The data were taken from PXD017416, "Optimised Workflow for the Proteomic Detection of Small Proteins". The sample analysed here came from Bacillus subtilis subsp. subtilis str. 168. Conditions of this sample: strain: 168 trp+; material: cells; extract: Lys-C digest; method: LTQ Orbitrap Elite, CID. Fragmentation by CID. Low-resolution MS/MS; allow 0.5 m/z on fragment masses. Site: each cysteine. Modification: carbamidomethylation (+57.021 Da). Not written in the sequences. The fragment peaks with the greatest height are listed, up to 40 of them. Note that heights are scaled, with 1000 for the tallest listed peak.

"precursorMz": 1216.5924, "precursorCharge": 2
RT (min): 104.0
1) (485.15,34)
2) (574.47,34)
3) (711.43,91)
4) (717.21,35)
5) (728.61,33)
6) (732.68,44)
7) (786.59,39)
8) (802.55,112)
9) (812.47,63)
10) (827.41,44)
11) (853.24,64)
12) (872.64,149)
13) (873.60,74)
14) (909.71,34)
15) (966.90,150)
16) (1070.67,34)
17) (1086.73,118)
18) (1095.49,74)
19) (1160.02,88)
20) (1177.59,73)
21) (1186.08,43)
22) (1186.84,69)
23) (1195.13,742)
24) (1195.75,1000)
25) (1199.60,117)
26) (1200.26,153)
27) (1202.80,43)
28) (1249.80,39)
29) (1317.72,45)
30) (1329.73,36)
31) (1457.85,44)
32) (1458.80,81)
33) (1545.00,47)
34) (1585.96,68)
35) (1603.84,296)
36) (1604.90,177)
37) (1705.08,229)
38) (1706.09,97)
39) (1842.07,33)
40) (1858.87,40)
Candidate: [Carbamyl]-AEQENITPQEYVDRAAADIQK
Estimated confidence: likely, 70%
Observed mass: 2431.170 Da
Peak assignments: y5 at 574.47 | b6-NH3 at 711.43 | b6 at 728.61 | y14++ at 802.55 | b7-NH3 at 812.47 | y15++ at 853.24 | y8 at 872.64 | y8 M+1 at 873.60 | y17++ at 966.90 | y10 at 1086.73 | y19++ at 1095.49 | y20++ at 1160.02 | y11 at 1249.80 | b11-NH3 at 1329.73 | y14-H2O at 1585.96 | y14 at 1603.84 | y14 M+1 at 1604.90 | y15 at 1705.08 | y15 M+1 at 1706.09 | b16-NH3 at 1842.07 | b16 at 1858.87